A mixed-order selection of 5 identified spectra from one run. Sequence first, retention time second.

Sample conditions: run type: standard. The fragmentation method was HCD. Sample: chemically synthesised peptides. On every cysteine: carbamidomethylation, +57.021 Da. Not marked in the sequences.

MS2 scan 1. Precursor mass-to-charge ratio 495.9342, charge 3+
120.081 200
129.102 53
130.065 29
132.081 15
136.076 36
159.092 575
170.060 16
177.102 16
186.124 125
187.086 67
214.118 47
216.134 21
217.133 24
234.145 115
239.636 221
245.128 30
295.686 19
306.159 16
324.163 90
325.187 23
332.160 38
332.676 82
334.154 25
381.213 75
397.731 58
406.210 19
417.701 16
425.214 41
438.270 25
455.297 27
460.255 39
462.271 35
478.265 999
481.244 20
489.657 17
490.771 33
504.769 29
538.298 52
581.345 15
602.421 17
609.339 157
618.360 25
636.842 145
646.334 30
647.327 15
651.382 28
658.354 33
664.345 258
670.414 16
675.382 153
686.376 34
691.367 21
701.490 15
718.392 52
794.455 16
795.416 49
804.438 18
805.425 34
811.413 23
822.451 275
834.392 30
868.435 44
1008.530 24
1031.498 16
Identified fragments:
234.145 y2
381.213 y3
478.265 y4
239.636 y4++
664.345 y5
332.676 y5++
811.413 y6
406.210 y6++
868.435 y7
1031.498 y8
636.842 y10++
686.376 y11++
214.118 b2
455.297 b4
618.360 b5
675.382 b6
822.451 b7
1008.530 b8
504.769 b8++
129.102 y1-H2O
216.134 y2-H2O
460.255 y4-H2O
646.334 y5-H2O
324.163 y5-NH3++
325.187 b3-NH3
438.270 b4-NH3
658.354 b6-NH3
804.438 b7-H2O
805.425 b7-NH3
186.124 a2
794.455 a7
217.133 int(PF-CO)
245.128 int(PF)
306.159 int(FW-CO)
332.160 int(PFS)
334.154 int(FW)
462.271 int(KLYG)
481.244 int(LYGF)
120.081 F immonium
136.076 Y immonium
159.092 W immonium
Proposed peptide: NVKLYGFWPFSK [0.99]
Elution time: 49.5 minutes

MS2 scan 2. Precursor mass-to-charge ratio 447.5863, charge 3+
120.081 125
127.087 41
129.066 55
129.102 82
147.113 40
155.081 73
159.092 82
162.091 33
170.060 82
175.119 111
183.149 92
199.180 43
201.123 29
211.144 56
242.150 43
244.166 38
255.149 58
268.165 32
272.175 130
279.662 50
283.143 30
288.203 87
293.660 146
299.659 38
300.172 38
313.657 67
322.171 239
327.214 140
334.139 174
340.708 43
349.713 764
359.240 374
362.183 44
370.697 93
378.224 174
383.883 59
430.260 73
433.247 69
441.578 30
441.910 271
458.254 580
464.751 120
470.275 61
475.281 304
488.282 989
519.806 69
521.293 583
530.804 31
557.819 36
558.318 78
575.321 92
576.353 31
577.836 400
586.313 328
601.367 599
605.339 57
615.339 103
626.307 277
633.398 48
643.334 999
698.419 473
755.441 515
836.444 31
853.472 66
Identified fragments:
175.119 y1
288.203 y2
359.240 y3
488.282 y4
601.367 y5
698.419 y6
349.713 y6++
755.441 y7
378.224 y7++
327.214 b3
458.254 b4
586.313 b5
293.660 b5++
643.334 b6
322.171 b6++
370.697 b7++
853.472 b8
470.275 y4-H2O
340.708 y6-H2O++
433.247 y8-H2O++
127.087 b2-NH3++
626.307 b6-NH3
313.657 b6-NH3++
362.183 b7-NH3++
836.444 b8-NH3
430.260 a4
558.318 a5
615.339 a6
441.910 p-NH3+++
155.081 int(GP)
183.149 int(PL-CO)
211.144 int(PL)
268.165 int(GPL)
Proposed peptide: RLGMQGPLEALR [0.99]
Elution time: 35.8 minutes

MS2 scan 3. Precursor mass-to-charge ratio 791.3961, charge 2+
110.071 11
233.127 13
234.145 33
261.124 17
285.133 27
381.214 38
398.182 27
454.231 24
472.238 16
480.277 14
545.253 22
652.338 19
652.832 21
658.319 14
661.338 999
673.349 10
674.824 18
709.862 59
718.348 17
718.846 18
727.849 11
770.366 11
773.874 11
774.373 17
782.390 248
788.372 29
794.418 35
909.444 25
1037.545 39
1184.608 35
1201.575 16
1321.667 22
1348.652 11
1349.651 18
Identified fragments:
234.145 y2
381.214 y3
480.277 y4
794.418 y6
909.444 y7
1037.545 y8
1184.608 y9
1321.667 y10
661.338 y10++
709.862 y11++
261.124 b2
398.182 b3
545.253 b4
673.349 b5
788.372 b6
1201.575 b9
1348.652 b10
674.824 b10++
718.348 b11++
652.338 y10-H2O++
652.832 y10-NH3++
770.366 b6-H2O
233.127 a2
782.390 p-H2O++
285.133 int(HF)
110.071 H immonium
718.846 b11++ iso1
1349.651 b10 iso1
Proposed peptide: YPHFKDWQVFSK [0.99]
Elution time: 35.7 minutes

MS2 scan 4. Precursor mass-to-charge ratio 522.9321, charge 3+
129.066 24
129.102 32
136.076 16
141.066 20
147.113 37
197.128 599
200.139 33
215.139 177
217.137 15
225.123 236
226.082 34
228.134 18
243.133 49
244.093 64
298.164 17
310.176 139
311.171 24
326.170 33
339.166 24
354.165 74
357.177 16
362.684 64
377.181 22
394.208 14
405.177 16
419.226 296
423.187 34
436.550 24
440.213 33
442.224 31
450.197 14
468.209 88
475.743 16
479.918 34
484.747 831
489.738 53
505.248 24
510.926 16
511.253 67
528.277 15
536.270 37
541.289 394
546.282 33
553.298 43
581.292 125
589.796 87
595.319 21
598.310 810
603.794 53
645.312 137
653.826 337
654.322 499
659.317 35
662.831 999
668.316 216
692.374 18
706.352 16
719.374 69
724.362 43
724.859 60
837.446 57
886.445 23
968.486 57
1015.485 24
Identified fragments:
147.113 y1
310.176 y2
595.319 y4
298.164 y4++
724.362 y5
362.684 y5++
837.446 y6
419.226 y6++
968.486 y7
484.747 y7++
541.289 y8++
598.310 y9++
662.831 y10++
442.224 y10+++
719.374 y11++
479.918 y11+++
243.133 b2
129.102 y1-H2O
706.352 y5-H2O
475.743 y7-H2O++
589.796 y9-NH3++
653.826 y10-H2O++
654.322 y10-NH3++
225.123 b2-H2O
354.165 b3-H2O
468.209 b4-H2O
581.292 b5-H2O
215.139 a2
200.139 int(NI-CO)
226.082 int(EN-H2O)
228.134 int(NI)
244.093 int(EN)
339.166 int(LEN-H2O)
357.177 int(LEN)
528.277 int(LERE)
136.076 Y immonium
Proposed peptide: ELENIMLEREYK [0.99]
Elution time: 34.1 minutes

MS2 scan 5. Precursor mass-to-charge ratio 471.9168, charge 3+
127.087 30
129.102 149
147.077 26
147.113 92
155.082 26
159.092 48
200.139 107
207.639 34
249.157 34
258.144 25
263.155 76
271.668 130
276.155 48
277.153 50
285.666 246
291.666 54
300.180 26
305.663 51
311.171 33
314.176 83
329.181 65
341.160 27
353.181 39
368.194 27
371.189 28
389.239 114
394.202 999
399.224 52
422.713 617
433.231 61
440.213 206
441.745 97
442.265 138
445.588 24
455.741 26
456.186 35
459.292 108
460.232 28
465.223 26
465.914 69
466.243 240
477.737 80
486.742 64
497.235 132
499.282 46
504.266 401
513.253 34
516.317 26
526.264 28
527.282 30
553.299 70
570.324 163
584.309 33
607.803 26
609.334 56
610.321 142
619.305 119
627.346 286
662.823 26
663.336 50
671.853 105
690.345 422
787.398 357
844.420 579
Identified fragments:
147.113 y1
276.155 y2
389.239 y3
504.266 y4
690.345 y5
787.398 y6
394.202 y6++
844.420 y7
422.713 y7++
486.742 y8++
607.803 y10++
671.853 y11++
200.139 b2
329.181 b3
442.265 b4
570.324 b5
285.666 b5++
627.346 b6
314.176 b6++
455.741 b8++
513.253 b9++
129.102 y1-H2O
258.144 y2-H2O
477.737 y8-H2O++
663.336 y11-NH3++
311.171 b3-H2O
553.299 b5-NH3
277.153 b5-NH3++
609.334 b6-H2O
610.321 b6-NH3
305.663 b6-NH3++
465.914 p-H2O+++
466.243 p-NH3+++
127.087 int(GP-CO)
155.082 int(GP)
341.160 int(GPW)
353.181 int(ELQ-H2O)
371.189 int(ELQ)
456.186 int(GPWD)
159.092 W immonium
Proposed peptide: AKELQGPWDLEK [0.99]
Elution time: 34.1 minutes